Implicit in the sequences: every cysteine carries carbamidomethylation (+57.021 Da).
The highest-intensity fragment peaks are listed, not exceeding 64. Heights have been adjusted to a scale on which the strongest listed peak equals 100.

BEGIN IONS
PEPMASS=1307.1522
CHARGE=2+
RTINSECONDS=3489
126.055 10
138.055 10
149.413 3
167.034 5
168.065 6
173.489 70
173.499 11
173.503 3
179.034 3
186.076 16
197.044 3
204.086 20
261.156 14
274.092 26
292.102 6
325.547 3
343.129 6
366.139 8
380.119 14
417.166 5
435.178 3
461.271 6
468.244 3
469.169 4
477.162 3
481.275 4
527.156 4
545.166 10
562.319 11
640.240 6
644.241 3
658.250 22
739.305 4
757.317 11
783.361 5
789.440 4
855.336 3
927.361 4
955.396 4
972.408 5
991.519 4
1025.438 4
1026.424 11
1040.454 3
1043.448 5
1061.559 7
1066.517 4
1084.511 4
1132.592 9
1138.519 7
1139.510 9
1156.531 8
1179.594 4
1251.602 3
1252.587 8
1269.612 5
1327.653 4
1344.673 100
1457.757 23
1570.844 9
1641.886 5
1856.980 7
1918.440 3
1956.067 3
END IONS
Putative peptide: N(-17.03)GDSGMLVNTALLPDAANSNITSIGGK - likely
Neutral mass: 2612.290 Da
Ions assigned: 261.16: y3, 461.27: y5, 527.16: b6-18, 545.17: b6, 562.32: y6, 640.24: b7-18, 658.25: b7, 739.31: b8-18, 757.32: b8, 789.44: y8, 972.41: b10, 1025.44: b11-18, 1026.42: b11-17, 1043.45: b11, 1061.56: y11, 1132.59: y12, 1138.52: b12-18, 1139.51: b12-17, 1156.53: b12, 1251.60: b13-18, 1252.59: b13-17, 1269.61: b13, 1327.65: y14-17, 1344.67: y14, 1457.76: y15, 1570.84: y16, 1641.89: y17, 1856.98: y19

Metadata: The protease here was trypsin. The measurements used Orbitrap Fusion as the mass spectrometer and HCD for fragmentation.